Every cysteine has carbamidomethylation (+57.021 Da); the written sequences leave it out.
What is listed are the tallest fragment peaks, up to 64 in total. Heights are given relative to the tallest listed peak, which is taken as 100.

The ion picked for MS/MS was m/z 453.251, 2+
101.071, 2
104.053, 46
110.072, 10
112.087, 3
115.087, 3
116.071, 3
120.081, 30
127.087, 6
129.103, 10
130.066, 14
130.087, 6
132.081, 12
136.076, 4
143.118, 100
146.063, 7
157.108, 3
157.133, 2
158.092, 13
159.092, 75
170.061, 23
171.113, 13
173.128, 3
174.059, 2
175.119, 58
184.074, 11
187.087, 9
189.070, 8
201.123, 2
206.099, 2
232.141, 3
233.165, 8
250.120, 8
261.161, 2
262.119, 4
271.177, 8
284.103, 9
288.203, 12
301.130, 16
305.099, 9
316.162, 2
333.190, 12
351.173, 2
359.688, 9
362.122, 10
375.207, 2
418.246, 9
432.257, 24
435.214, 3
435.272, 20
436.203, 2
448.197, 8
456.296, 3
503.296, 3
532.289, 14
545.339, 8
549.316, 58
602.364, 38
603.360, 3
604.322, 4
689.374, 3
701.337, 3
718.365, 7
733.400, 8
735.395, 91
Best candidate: AVWNFLR
P(correct): 0.99
Mods: none; Share of listed intensity explained: 62%; Organism: Neurospora crassa; Stretches of unproven order: A1-V2
Explained peaks: 112.09 immonium R-NH3 | 120.08 immonium F | 143.12 a2 | 157.11 y1-H2O | 158.09 y1-NH3 | 159.09 immonium W | 171.11 b2 | 175.12 y1 | 233.17 int FL-CO | 261.16 int FL | 262.12 int NF | 271.18 y2-NH3 | 288.20 y2 | 301.13 int WN | 359.69 y5-NH3²⁺ | 418.25 y3-NH3 | 435.27 y3 | 448.20 int WNF | 532.29 y4-NH3 | 549.32 y4 | 718.37 y5-NH3 | 735.40 y5

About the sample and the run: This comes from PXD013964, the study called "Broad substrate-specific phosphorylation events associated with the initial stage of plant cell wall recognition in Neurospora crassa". This sample is of Neurospora crassa origin. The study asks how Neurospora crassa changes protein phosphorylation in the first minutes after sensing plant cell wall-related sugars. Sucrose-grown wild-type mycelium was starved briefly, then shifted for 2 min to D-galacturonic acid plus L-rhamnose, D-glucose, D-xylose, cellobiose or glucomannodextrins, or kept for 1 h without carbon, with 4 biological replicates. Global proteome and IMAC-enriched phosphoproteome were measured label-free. Sample conditions: strain: FGSC 2489; genotype: wild type; medium: Vogel's salts, pre-grown on 2% sucrose; treatment: cellobiose; dose: 0.5%; time: 2 minute. The peptides come from proteins digested with trypsin. Instrument: Q Exactive.